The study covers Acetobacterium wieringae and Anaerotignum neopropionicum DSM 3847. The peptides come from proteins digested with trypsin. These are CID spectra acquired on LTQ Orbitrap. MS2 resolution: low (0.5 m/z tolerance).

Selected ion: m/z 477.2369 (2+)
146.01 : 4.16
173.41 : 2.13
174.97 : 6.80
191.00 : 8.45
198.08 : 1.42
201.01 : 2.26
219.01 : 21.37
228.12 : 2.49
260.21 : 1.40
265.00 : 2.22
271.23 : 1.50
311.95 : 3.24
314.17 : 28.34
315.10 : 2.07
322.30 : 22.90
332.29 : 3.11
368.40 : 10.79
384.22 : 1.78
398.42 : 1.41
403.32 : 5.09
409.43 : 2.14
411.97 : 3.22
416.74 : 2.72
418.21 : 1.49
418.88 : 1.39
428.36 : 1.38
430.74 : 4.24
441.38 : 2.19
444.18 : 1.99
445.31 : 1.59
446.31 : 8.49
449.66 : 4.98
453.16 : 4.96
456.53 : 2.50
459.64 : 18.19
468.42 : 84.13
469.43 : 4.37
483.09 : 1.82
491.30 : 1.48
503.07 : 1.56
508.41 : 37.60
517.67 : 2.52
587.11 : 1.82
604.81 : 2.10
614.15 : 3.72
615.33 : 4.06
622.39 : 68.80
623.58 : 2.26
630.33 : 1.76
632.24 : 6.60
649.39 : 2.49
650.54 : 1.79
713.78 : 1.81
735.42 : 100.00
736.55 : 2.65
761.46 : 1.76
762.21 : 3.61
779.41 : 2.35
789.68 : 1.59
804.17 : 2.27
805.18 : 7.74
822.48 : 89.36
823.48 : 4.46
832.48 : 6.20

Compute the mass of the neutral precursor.
Computed: 952.459 Da. Method: (m/z − 1.00728) × 2.

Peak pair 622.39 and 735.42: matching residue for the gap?
Between the peaks lies a gap of 113.03, matching leucine or isoleucine (L/I), for which the residue mass is 113.08.

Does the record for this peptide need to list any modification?
None to report.

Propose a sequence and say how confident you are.
MSLNWFR (99%)

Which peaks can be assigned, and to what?
191.00 (a2); 201.01 (b2-H2O); 219.01 (b2); 314.17 (b3-H2O); 322.30 (y2); 332.29 (b3); 368.40 (y5(2+)); 446.31 (b4); 468.42 (prec-H2O(2+)); 508.41 (y3); 615.33 (b5-NH3); 622.39 (y4); 623.58 (y4 isotope); 632.24 (b5); 735.42 (y5); 736.55 (y5 isotope); 779.41 (b6); 822.48 (y6); 823.48 (y6 isotope)

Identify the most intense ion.
The signal at m/z 735.42 is annotated y5: the last 5 residues (LNWFR), charge 1+.

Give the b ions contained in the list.
b2, b3, b4, b5 and b6.